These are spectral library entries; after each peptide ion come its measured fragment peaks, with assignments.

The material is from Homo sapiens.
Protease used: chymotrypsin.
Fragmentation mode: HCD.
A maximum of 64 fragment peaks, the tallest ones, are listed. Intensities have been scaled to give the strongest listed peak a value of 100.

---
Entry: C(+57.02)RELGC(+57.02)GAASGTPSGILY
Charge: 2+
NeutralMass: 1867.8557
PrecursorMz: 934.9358
ms2:
  1220.513: 100.0  # b12
  649.355: 34.5  # y6
  975.413: 31.5  # b9
  327.203: 29.6
  1192.518: 29.4  # a12
  355.197: 28.5  # internal PSGI
  1461.618: 24.1  # b15
  295.165: 23.9  # y2
  1574.702: 23.0  # b16
  722.308: 19.8  # b15-H2O^2+
  904.376: 19.5  # b8
  178.319: 19.3
  1062.444: 19.0  # b10
  468.282: 18.6  # internal PSGIL
  242.113: 18.1  # internal PSG
  1202.502: 17.5  # b12-H2O
  1176.490: 14.9
  1546.709: 14.7  # a16
  224.103: 10.9  # internal PSG-H2O
  1119.466: 10.6  # b11
  559.266: 10.4  # b4
  713.304: 9.6
  947.418: 8.8  # a9
  610.761: 8.5  # b12^2+
  440.287: 8.4
  1404.596: 8.0  # b14
  731.315: 7.8  # b15^2+
  764.853: 7.5
  779.352: 7.1  # b16-H2O^2+ isotope
  776.318: 7.0  # b6
  778.851: 6.8  # b16-H2O^2+
  182.081: 5.9  # y1
  876.380: 5.7  # a8
  601.757: 5.5  # b12-H2O^2+
  787.856: 5.3  # b16^2+
  185.092: 5.0  # internal PS
  284.197: 4.9  # internal GIL
  616.287: 4.6  # b5
  259.140: 4.5
  582.288: 4.1
  636.284: 4.1
  833.340: 3.8  # b7
  1288.579: 3.8
  446.182: 3.7  # b3
  693.799: 3.7  # b14-H2O^2+
  659.286: 3.6  # b13^2+
  1034.450: 3.6  # a10
  596.763: 3.5
  774.360: 3.5
  488.210: 3.5  # b9^2+
  750.403: 3.3  # y7
  551.232: 3.3  # b11-H2O^2+
  1433.624: 3.3  # a15
  773.859: 3.2
  631.345: 2.9  # y6-H2O
  600.298: 2.8
  608.340: 2.7
  1044.437: 2.6  # b10-H2O
  199.180: 2.6  # internal IL-CO
  770.346: 2.5
  227.175: 2.4  # internal IL
  1376.604: 2.3  # a14
  531.726: 2.3  # b10^2+
  588.751: 2.3
Reliability: 0.99

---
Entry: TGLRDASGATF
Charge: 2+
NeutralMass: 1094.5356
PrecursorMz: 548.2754
ms2:
  829.416: 100.0  # b9
  166.086: 56.7  # y1
  801.421: 51.6  # a9
  267.134: 44.1  # y2
  758.379: 40.3  # b8
  120.081: 32.7  # immonium F
  930.464: 31.6  # b10
  902.468: 18.3  # a10
  912.453: 16.2  # b10-H2O
  539.269: 16.0  # parent-H2O^2+
  187.144: 14.6
  178.321: 14.5
  492.257: 14.1
  688.827: 11.8
  701.357: 11.8  # b7
  249.124: 11.6  # y2-H2O
  886.438: 10.8
  136.076: 8.9
  178.314: 8.0
  320.161: 7.1  # y3-H2O
  465.736: 7.0  # b10^2+
  129.102: 7.0
  720.823: 7.0
  406.206: 6.7  # b9-H2O^2+
  173.129: 6.6
  173.092: 6.5  # internal AT
  221.128: 6.3
  614.325: 5.8  # b6
  205.097: 5.5
  516.267: 5.5
  188.071: 5.2
  148.507: 5.1
  201.123: 5.0
  182.081: 5.0
  370.688: 4.9  # b8-H2O^2+
  543.289: 4.5  # b5
  415.212: 4.5  # b9^2+
  563.294: 4.5
  641.779: 4.5
  1072.531: 4.3
  110.071: 4.2
  442.733: 4.2
  701.829: 4.2
  701.663: 4.0
  728.371: 4.0
  718.313: 4.0
  730.384: 4.0  # a8
  379.694: 3.9  # b8^2+
  401.214: 3.9
  811.405: 3.8  # b9-H2O
  456.731: 3.7  # b10-H2O^2+
  740.317: 3.7
  683.345: 3.6  # b7-H2O
  788.407: 3.5
  739.348: 3.5
  841.995: 3.3
  586.332: 3.3  # a6
  740.368: 3.1  # b8-H2O
  858.440: 3.1
  377.181: 3.1  # y4-H2O
  687.825: 3.1
  607.296: 2.9
  165.055: 2.8
  318.181: 2.8
Reliability: 0.99